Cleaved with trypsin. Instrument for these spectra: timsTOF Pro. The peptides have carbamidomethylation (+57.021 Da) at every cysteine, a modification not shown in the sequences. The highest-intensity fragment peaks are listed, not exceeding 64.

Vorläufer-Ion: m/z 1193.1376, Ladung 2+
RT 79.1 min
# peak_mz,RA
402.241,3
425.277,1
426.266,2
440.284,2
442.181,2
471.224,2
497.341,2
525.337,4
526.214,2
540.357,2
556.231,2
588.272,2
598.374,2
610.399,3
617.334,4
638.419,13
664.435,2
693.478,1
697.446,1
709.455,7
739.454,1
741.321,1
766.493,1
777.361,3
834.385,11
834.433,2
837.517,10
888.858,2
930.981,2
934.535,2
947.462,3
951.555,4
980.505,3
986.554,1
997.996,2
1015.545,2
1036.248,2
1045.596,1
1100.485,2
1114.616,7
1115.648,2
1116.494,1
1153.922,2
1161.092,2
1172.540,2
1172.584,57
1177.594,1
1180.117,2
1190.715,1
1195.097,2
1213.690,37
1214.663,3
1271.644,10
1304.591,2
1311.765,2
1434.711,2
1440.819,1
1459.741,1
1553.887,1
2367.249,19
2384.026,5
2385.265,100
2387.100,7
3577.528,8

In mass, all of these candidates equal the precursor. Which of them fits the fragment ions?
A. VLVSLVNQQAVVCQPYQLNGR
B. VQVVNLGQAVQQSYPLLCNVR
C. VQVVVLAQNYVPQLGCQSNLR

(C)

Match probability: 99%
Matched peaks: 402.241 [y3+], 426.266 [b4+], 497.341 [a5+], 525.337 [b5+], 617.334 [y5+], 638.419 [b6+], 709.455 [b7+], 777.361 [y6+], 834.385 [y7+], 837.517 [b8+], 930.981 [y16++], 934.535 [b9-NH3+], 947.462 [y8+], 951.555 [b9+], 980.505 [y17++], 1114.616 [b10+], 1172.584 [y10+], 1213.690 [b11+], 1271.644 [y11+], 1434.711 [y12+], 2385.265 [precursor+]